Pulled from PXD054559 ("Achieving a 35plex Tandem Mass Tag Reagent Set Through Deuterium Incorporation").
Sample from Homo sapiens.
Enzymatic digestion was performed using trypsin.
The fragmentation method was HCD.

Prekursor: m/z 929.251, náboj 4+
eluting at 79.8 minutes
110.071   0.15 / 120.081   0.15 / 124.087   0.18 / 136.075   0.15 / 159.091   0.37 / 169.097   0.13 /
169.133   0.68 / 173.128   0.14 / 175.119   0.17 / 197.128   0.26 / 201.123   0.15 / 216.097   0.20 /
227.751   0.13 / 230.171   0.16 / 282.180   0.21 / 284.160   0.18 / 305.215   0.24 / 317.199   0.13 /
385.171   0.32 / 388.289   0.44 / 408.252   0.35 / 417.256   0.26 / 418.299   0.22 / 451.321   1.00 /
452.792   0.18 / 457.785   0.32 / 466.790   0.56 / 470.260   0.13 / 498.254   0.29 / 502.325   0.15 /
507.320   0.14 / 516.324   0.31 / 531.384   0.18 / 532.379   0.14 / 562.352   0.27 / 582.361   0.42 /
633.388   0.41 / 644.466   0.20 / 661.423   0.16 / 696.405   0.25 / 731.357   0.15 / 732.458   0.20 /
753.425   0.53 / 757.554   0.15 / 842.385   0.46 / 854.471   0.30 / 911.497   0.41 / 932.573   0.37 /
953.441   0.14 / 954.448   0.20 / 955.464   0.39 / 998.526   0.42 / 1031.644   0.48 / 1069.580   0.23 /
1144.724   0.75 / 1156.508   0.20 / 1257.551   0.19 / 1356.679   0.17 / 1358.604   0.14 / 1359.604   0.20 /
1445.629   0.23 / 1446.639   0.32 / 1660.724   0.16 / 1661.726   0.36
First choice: VSLAEK(tmtpro)VIPATDLSEQISTAGTEASGTGNMK(tmtpro)
Chance of being right: 90%
PTMs: a TMTpro tag on K6 and a TMTpro tag on K31
Monoisotopic mass: 3712.9690 Da
Organism: Homo sapiens
Peak labels:
169.097,b2-H2O
216.097,internal-ASG
282.180,b3-H2O
305.215,intact tag
385.171,internal-PATD
451.321,y1
457.785,b6-H2O++
466.790,b6++
498.254,internal-PATDL
507.320,b7-H2O++
516.324,b7++
582.361,y2
633.388,internal-AEK(tmtpro)
661.423,internal-EK(tmtpro)V
696.405,y3
732.458,internal-AEK(tmtpro)V
753.425,y4
854.471,y5
911.497,y6
932.573,b6
998.526,y7
1031.644,b7
1144.724,b8
1356.679,y11